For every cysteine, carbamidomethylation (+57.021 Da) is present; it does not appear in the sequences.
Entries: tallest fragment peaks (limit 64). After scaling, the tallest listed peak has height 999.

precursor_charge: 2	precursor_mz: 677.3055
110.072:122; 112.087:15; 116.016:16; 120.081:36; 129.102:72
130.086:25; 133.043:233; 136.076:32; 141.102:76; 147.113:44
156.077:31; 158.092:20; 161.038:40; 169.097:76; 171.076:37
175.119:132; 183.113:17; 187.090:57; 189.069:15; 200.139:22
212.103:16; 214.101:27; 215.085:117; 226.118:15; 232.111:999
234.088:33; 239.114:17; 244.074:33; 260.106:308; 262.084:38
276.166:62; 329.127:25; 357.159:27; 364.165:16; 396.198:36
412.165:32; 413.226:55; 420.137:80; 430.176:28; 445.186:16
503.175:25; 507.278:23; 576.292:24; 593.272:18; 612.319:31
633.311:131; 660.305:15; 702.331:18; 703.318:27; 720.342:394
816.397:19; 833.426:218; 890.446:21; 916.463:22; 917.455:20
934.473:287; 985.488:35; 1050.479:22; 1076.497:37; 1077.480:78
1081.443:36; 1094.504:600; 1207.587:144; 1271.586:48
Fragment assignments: 175.119 [y1]; 276.166 [y2]; 413.226 [y3]; 576.292 [y4]; 633.311 [y5]; 720.342 [y6]; 833.426 [y7]; 934.473 [y8]; 1094.504 [y9]; 260.106 [b2]; 420.137 [b3]; 158.092 [y1-NH3]; 396.198 [y3-NH3]; 702.331 [y6-H2O]; 703.318 [y6-NH3]; 816.397 [y7-NH3]; 916.463 [y8-H2O]; 917.455 [y8-NH3]; 1076.497 [y9-H2O]; 1077.480 [y9-NH3]; 503.175 [b4-H2O]; 133.043 [a1]; 232.111 [a2]; 239.114 [int. HT]; 244.074 [int. CT-H2O]; 262.084 [int. CT]; 445.186 [int. SGYH]; 110.072 [imm(H)]; 112.087 [imm(R-NH3)]; 136.076 [imm(Y)]
Candidate peptides:
  CVCTLSGYHTR, probability 0.99
Calculated mass: 1352.5965 Da
Precursor mass error: -0.1 ppm
Explained intensity: 76%
Cleavages seen: 9 of 10
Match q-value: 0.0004
Species: Spodoptera frugiperda
Measured neutral mass: 1352.596 Da
Residues the ladder does not order: C1-V2

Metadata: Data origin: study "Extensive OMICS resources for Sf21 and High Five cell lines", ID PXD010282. The study's record names Spodoptera frugiperda and Trichoplusia ni. Experimental condition: strain: Sf21; material: cells; extract: tryptic peptides, high pH reversed-phase prefractionated; method: MaxQuant Andromeda peak list, HCD FTMS. Digestion protease: trypsin. Charge deconvolution was applied to those fragments whose charge was readable.